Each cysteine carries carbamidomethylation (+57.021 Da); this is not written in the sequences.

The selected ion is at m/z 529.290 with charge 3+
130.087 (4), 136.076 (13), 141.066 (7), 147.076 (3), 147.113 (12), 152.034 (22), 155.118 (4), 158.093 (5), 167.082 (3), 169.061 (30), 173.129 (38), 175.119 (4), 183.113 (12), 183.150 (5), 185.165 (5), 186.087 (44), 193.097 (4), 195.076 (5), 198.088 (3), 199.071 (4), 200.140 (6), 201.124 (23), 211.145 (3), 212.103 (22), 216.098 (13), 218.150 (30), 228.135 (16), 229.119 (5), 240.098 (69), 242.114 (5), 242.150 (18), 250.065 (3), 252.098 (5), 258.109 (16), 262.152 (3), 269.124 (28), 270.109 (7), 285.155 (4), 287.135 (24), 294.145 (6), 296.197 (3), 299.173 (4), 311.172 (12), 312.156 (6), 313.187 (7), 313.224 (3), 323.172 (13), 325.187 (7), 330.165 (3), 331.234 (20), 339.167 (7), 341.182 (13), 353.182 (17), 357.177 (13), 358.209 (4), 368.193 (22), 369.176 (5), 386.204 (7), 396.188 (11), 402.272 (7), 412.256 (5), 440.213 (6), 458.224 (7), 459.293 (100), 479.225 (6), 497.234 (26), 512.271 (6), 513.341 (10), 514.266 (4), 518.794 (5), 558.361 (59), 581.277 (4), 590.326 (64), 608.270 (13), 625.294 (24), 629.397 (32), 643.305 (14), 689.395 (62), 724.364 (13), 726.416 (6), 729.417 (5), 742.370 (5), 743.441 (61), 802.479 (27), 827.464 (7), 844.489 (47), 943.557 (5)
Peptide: GQTVEQVTNAVGALAK
Posterior probability: 0.99
Could also be: none close
Modifications: none | Molecular formula: C67H116N20O24 | Share of listed intensity explained: 65% | Bond coverage: 13 of 15 | Organism: Mus musculus | Order taken from the database: G1-Q2, E5-Q6
Labelled peaks:
147.113  y1+ +K
218.150  y2+ +A
331.234  y3+ +L
402.272  y4+ +A
459.293  y5+ +G
558.361  y6+ +V
629.397  y7+ +A
743.441  y8+ +N
844.489  y9+ +T
943.557  y10+ +V
186.087  b2+ +GQ
287.135  b3+ +T
386.204  b4+ +V
643.305  b6+ +EQ
742.370  b7+ +V
130.087  y1-NH3+
200.140  y2-H2O+
201.124  y2-NH3+
313.224  y3-H2O+
726.416  y8-NH3+
827.464  y9-NH3+
169.061  b2-NH3+
269.124  b3-H2O+
270.109  b3-NH3+
368.193  b4-H2O+
369.176  b4-NH3+
497.234  b5-H2O+
625.294  b6-H2O+
724.364  b7-H2O+
158.093  a2+
358.209  a4+
198.088  TN-H2O internal
216.098  TN internal
228.135  QV internal
229.119  VE internal
240.098  EQ-H2O internal
242.150  GAL internal
258.109  EQ internal
285.155  NAV internal
299.173  AVGA internal
312.156  TVE-H2O internal
313.187  GALA internal
330.165  TVE internal
339.167  VEQ-H2O internal
357.177  VEQ internal
458.224  QTVE internal

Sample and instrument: Species sampled: Mus musculus. The study examines homozygous knock-in mice carrying the myofibrillar myopathy-associated filamin C p.W2711X truncation to uncover mechanisms of sarcomeric lesion formation. Type I and type II fibers were laser-microdissected from soleus muscle of homozygous and wild-type mice and compared by label-free spectral-counting proteomics. The sample: material: soleus muscle fiber sarcoplasm, laser-microdissected; extract: tryptic digest. For digestion, trypsin was used. These spectra were measured on Q Exactive.